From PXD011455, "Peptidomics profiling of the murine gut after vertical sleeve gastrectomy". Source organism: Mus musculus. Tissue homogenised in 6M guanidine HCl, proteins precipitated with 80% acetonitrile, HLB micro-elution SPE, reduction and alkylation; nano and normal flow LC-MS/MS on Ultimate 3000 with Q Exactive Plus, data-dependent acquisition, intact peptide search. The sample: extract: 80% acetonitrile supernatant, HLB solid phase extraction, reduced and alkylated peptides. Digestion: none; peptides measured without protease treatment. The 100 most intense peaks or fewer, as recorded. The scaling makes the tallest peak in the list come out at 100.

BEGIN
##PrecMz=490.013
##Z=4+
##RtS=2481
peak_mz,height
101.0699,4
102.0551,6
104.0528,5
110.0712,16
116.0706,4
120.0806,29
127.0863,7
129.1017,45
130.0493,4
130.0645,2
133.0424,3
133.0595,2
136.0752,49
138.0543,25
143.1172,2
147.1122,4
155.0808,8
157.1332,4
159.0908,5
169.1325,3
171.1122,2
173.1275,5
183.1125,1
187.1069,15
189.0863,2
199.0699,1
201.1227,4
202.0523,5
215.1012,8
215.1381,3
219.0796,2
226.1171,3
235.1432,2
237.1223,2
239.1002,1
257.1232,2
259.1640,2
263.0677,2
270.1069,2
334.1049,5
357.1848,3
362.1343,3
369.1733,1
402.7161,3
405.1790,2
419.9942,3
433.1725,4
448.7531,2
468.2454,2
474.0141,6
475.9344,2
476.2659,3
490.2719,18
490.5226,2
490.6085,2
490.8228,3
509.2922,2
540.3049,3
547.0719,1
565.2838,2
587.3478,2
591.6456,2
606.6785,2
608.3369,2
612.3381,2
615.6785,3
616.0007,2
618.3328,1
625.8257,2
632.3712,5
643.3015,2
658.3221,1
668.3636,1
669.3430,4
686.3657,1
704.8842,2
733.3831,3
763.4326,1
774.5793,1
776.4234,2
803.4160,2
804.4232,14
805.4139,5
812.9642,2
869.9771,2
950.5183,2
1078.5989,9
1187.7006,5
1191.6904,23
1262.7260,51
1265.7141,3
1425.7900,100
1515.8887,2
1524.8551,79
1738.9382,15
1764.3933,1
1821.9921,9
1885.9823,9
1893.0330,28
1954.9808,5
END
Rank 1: AM(ox)DVVYALKRQGRTLYG
Certainty: high, 99%
Calculated monoisotopic mass: 1956.0251 Da; Matched intensity: 56%; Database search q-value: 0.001; Order not shown by the fragments: R10-T14, Y16-G17
Fragment assignments:
- 239.1002: y2+
- 950.5183: y8+
- 1078.5989: y9+
- 1191.6904: y10+
- 1262.7260: y11+
- 1425.7900: y12+
- 475.9344: y12+++
- 1524.8551: y13+
- 1738.9382: y15+
- 869.9771: y15++
- 1885.9823: y16+
- 219.0796: b2+
- 334.1049: b3+
- 433.1725: b4+
- 803.4160: b14++
- 587.3478: y10-H2O++
- 704.8842: y12-NH3++
- 1821.9921: y16-CH4SO+
- 155.0808: b2-CH4SO+
- 270.1069: b3-CH4SO+
- 369.1733: b4-CH4SO+
- 468.2454: b5-CH4SO+
- 405.1790: a4+
- 474.0141: parent-CH4SO++++
- 187.1069: int DV-CO
- 215.1012: int DV
- 215.1381: int TL
- 263.0677: int M(ox)D
- 362.1343: int M(ox)DV
- 101.0699: imm. Q
- 104.0528: imm. M
- 136.0752: imm. Y
- 476.2659: y12+++ iso1